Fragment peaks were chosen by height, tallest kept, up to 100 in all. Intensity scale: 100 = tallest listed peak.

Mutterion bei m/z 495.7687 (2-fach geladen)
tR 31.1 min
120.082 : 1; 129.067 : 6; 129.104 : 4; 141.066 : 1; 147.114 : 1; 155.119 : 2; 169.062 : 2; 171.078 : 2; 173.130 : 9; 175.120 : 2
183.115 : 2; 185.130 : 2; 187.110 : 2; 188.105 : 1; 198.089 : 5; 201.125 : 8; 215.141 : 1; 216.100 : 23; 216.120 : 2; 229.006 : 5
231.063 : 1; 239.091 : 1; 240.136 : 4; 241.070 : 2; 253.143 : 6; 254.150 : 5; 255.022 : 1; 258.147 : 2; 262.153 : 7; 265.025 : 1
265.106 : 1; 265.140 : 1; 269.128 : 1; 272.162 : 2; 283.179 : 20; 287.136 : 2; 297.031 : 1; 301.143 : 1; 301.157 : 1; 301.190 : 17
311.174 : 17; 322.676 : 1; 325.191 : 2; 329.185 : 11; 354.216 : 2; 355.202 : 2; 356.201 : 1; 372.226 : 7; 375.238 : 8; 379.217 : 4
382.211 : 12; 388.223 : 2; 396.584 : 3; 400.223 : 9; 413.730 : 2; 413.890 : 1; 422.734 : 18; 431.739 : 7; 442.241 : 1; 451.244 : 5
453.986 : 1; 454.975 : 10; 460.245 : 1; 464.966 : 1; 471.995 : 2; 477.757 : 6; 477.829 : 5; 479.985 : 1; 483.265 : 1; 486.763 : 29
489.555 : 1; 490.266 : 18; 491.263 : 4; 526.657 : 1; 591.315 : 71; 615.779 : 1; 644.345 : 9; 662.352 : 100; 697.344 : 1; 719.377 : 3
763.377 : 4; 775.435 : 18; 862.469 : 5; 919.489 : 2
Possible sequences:
  AGSLATDLSR (prob. 0.99)
Molecular formula: C40H71N13O16; Calculated mass: 989.5142 Da; Precursor error: +8.7 ppm; Explained intensity: 78%; Cleavages seen: 9 of 9; Protein: Putative uncharacterized protein LINC02908 (LINC02908, Q6ZV77); Position in protein: 93-102; Taxon: Homo sapiens; Neutral mass: 989.523 Da; Order not fixed by the main ion series: none
What each peak is: b2 at 129.067, int. SL-CO at 173.130, y1 at 175.120, int. SL-H2O at 183.115, int. LA at 185.130, a3 at 188.105, b3-H2O at 198.089, int. SL at 201.125, b3 at 216.100, int. GSL-H2O at 240.136, int. SLA-H2O at 254.150, int. GSL at 258.147, y2 at 262.153, int. SLA at 272.162, a4 at 301.190, b4-H2O at 311.174, y6-H2O^2 at 322.676, b4 at 329.185, a5 at 372.226, y3 at 375.238, y7-H2O^2 at 379.217, b5-H2O at 382.211, y7^2 at 388.223, b5 at 400.223, y8-H2O^2 at 422.734, y8^2 at 431.739, y9-H2O^2 at 451.244, y9^2 at 460.245, b6-H2O at 483.265, precursor-H2O^2 at 486.763, y4 at 490.266, y5 at 591.315, y6-H2O at 644.345, y6 at 662.352, y7 at 775.435, y8 at 862.469, y9 at 919.489

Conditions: This one is from Homo sapiens. Ions fragmented via HCD.